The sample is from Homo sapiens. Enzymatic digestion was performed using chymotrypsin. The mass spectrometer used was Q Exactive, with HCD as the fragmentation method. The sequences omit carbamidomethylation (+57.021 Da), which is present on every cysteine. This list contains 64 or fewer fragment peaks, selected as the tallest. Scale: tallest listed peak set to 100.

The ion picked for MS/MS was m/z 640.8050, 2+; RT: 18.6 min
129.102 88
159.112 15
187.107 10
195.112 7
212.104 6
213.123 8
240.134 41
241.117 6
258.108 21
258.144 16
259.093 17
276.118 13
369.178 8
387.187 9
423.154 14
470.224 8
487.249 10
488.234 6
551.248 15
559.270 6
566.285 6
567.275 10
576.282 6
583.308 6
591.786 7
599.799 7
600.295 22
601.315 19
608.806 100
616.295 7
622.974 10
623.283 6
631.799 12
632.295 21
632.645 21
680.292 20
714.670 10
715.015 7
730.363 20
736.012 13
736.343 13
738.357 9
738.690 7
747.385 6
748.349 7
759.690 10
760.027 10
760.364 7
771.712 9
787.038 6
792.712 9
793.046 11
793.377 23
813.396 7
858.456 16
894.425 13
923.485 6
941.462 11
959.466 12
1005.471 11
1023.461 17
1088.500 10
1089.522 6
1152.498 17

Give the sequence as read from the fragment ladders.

Neutral precursor mass: 1279.595 Da, from m/z 640.8050 at charge 2+.

Starting from water plus a proton (19.018), the y series reads from the C-terminus:
y2 276.118: +257.100 = possibly A + W, or C(+57.02) + P, or E + Q
y3 423.154: +147.036 = M(+15.99)
y4 551.248: +128.094 = K
y5 680.292: +129.044 = E
y6 793.377: +113.085 = L/I
y7 894.425: +101.048 = T
y8 1023.461: +129.036 = E
y9 1152.498: +129.037 = E
From the final y ion to the full peptide (MH+): 128.10 = K

Beginning at a proton (1.007), read the b ions from the N-terminus:
b2 258.144: +257.137 = possibly E + K, or R + T
b3 387.187: +129.043 = E
b4 488.234: +101.047 = T
b5 601.315: +113.081 = L/I
b6 730.363: +129.048 = E
b7 858.456: +128.093 = K
Whole peptide (MH+, less water) minus the last b ion: 404.14 = an unread stretch

Partial sequence: KEETLEKM[Oxidation]{257.100}. Each L may be isoleucine.

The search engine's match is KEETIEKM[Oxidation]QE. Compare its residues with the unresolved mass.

Gap 257.100 -> QE (257.101)
Whole peptide: calculated 1279.597 Da, measured 1279.595.

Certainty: 99%
Ion assignments: 240.134 is b2-H2O, 241.117 is b2-NH3, 258.108 is y2-H2O, 258.144 is b2, 259.093 is y2-NH3, 276.118 is y2, 369.178 is b3-H2O, 387.187 is b3, 423.154 is y3, 470.224 is b4-H2O, 487.249 is y4-CH4SO, 488.234 is b4, 551.248 is y4, 567.275 is b9++, 583.308 is b5-H2O, 601.315 is b5, 608.806 is precursor-CH4SO++, 616.295 is y5-CH4SO, 631.799 is precursor-H2O++, 632.295 is precursor-NH3++, 680.292 is y5, 730.363 is b6, 793.377 is y6, 858.456 is b7, 894.425 is y7, 959.466 is y8-CH4SO, 1023.461 is y8, 1152.498 is y9